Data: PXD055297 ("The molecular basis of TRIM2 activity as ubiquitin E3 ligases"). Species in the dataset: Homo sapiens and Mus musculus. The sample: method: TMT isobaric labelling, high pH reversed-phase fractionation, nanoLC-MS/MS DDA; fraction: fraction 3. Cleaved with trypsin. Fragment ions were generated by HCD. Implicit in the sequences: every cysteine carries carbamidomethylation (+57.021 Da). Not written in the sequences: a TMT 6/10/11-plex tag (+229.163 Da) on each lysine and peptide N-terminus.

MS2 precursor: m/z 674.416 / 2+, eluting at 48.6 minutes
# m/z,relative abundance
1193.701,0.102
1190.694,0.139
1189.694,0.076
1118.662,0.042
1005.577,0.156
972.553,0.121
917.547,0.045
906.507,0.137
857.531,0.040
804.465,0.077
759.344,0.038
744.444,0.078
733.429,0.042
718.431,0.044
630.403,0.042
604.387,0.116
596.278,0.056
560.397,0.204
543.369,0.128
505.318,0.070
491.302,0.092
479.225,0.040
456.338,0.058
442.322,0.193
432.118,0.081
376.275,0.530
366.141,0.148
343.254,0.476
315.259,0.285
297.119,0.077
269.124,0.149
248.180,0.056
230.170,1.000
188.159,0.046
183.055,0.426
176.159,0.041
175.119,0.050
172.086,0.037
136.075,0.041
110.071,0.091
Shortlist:
- IVTSNLDK, probability 99%
Calculated monoisotopic mass: 1346.8175 Da; Explained intensity: 61%; Cleavages seen: 7 of 7; Protein: Transmembrane protein 214 (Tmem214, Q8BM55); Protein's organism: Mus musculus; Observed mass: 1346.817 Da; Order not fixed by the main ion series: none
Labelled peaks: 376.275 is y1 | 491.302 is y2 | 604.387 is y3 | 718.431 is y4 | 906.507 is y6 | 1005.577 is y7 | 343.254 is b1 | 442.322 is b2 | 543.369 is b3 | 630.403 is b4 | 744.444 is b5 | 857.531 is b6 | 972.553 is b7 | 315.259 is a1 | 230.170 is tag ion